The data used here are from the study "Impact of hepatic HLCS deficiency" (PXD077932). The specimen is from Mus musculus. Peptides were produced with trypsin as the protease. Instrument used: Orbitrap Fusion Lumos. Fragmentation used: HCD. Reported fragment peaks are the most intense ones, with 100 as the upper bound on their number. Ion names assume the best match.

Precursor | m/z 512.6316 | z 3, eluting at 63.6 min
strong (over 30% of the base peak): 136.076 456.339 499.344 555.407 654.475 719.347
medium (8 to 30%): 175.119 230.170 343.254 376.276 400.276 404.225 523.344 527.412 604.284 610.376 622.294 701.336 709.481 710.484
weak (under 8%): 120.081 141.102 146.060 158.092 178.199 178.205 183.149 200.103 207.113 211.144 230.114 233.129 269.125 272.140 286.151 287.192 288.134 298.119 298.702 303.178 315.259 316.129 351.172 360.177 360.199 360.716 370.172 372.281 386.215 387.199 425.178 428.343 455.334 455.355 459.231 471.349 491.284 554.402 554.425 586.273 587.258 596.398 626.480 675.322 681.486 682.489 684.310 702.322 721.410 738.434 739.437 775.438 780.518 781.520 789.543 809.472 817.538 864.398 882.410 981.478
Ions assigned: {"175.119": "y1 +R", "303.178": "y2 +Q", "404.225": "y3 +T", "622.294": "y4 +W(+31.99)", "719.347": "y5 +P", "360.177": "y5++", "882.410": "y6 +Y", "981.478": "y7 +V", "343.254": "b1 +(+229.16)-L", "456.339": "b2 +L", "555.407": "b3 +V", "654.475": "b4 +V", "817.538": "b5 +Y", "158.092": "y1-NH3", "286.151": "y2-NH3", "386.215": "y3-H2O", "387.199": "y3-NH3", "604.284": "y4-H2O", "701.336": "y5-H2O", "702.322": "y5-NH3", "351.172": "y5-H2O++", "864.398": "y6-H2O", "315.259": "a1", "428.343": "a2", "527.412": "a3", "626.480": "a4", "789.543": "a5", "230.114": "TQ internal", "288.134": "PW(+31.99)-CO internal", "316.129": "PW(+31.99) internal", "136.076": "imm(Y)", "230.170": "cleaved tag"}
Assignment: (+229.16)-LLVVYPW(+31.99)TQR [0.90]
Chemical formula: C70[13C]4H115N16[15N]O18
Theoretical neutral mass: 1534.8711 Da
Explained intensity: 72%
Stretches of unproven order: none